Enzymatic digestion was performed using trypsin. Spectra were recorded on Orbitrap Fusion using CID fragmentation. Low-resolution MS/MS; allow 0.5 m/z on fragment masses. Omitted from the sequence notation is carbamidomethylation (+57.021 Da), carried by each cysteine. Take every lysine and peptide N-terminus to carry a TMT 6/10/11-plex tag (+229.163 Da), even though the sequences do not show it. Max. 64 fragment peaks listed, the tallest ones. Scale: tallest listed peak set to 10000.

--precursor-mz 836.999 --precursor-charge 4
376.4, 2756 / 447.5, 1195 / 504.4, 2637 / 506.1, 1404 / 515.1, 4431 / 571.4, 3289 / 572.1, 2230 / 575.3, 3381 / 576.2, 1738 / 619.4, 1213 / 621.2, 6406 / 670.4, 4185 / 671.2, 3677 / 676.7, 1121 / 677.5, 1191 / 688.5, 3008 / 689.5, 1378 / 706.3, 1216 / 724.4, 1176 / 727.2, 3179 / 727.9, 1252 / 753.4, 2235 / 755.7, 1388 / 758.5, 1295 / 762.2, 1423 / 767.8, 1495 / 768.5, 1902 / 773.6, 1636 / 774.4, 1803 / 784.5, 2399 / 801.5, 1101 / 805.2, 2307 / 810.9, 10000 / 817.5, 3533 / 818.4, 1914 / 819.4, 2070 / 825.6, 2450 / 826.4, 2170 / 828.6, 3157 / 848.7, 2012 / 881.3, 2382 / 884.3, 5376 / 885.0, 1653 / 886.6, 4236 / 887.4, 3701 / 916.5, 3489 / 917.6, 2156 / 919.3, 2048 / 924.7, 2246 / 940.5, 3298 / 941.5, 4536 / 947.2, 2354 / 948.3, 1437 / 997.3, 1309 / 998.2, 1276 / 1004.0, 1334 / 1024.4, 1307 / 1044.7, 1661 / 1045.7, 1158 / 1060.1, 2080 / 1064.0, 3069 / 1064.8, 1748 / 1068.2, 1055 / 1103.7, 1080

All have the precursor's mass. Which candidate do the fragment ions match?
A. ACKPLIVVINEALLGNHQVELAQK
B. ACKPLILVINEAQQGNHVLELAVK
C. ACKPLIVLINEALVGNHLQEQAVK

Answer: A

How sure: 0.99
Assigned peaks: 810.9 [y20^3 or b18^3] | 621.2 [b7^2] | 884.3 [b12^2] | 515.1 [b5^2] | 886.6 [b20^3] | 670.4 [y4-18 or b8^2] | 817.5 [y5] | 916.5 [y6] | 575.3 [y3] | 940.5 [b13^2] | 571.4 [b6^2] | 727.2 [b9^2] | 688.5 [y4] | 376.4 [y1] | 504.4 [y2] | 825.6 [y13^2] | 947.2 [y15^2] | 917.6 [y6 M+1] | 848.7 [b11^2] | 818.4 [y5 M+1] | 1044.7 [y7] | 689.5 [y4 M+1] | 1004.0 [y16^2] | 997.3 [b14^2] | 1045.7 [y7 M+1] | 801.5 [b3-17]